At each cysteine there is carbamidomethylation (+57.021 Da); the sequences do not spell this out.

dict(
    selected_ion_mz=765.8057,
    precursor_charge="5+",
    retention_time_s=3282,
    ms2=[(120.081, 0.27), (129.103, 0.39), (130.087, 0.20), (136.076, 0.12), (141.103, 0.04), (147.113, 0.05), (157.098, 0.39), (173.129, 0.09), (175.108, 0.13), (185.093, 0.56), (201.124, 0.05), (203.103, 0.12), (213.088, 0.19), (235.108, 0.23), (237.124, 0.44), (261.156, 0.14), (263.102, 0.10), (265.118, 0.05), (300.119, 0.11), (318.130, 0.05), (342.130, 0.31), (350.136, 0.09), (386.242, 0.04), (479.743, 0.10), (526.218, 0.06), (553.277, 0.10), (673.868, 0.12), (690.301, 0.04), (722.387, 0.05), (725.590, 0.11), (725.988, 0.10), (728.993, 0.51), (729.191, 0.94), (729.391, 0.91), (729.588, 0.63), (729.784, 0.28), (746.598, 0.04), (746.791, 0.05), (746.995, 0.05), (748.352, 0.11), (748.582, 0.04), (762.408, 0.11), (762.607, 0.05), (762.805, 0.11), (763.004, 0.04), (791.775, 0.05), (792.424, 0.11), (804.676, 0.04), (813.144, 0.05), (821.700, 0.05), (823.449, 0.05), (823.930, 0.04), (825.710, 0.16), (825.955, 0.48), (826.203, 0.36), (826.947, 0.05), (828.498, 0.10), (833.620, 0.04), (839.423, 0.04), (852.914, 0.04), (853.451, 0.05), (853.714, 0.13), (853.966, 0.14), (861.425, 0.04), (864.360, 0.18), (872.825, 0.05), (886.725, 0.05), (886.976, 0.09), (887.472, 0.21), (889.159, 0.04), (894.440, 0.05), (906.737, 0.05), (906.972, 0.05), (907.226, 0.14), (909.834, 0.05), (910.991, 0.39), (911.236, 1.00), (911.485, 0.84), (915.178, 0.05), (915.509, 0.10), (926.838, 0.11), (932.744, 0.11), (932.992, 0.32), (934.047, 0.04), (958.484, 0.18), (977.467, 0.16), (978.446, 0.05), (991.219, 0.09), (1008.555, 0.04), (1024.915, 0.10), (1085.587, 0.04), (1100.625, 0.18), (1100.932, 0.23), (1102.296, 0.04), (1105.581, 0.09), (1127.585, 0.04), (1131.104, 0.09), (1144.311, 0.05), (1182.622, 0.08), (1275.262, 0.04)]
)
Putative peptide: PSPDEPMTNLELKISASLKQALDKLKLSSGNEENK (0.90)
Modified residues: none
Formula: C164H278N44O58S
Precursor mass error: +1.1 ppm
Matched intensity: 39%
Bond coverage: 14 of 34
Residues whose order the peaks leave open: P1-S2, P3-E5, P6-L10, E11-K13, I14-K19, A21-L22, K24-L25, G30-E33
Fragment ions: {"y1-H2O": 129.10, "y1-NH3": 130.09, "y1": 147.11, "a2": 157.10, "b2": 185.09, "y2": 261.16, "b5": 526.22, "y10++": 553.28, "y12++": 673.87, "y6": 690.30, "y13-H2O++": 722.39, "y33^5": 728.99, "y33^5 13C": 729.19, "y33^5 13C2": 729.39, "y33^5 13C3": 729.59, "p-NH3^5": 762.41, "p-NH3^5 13C": 762.61, "p-NH3^5 13C2": 762.81, "p-NH3^5 13C3": 763.00, "y22+++": 791.78, "y15++": 823.45, "y8": 864.36, "y16++": 887.47, "y25+++": 915.18, "y25+++ 13C": 915.51, "y9": 977.47, "b22++": 1182.62}

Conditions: Species: Homo sapiens. The protease used was trypsin. Acquired with HCD fragmentation.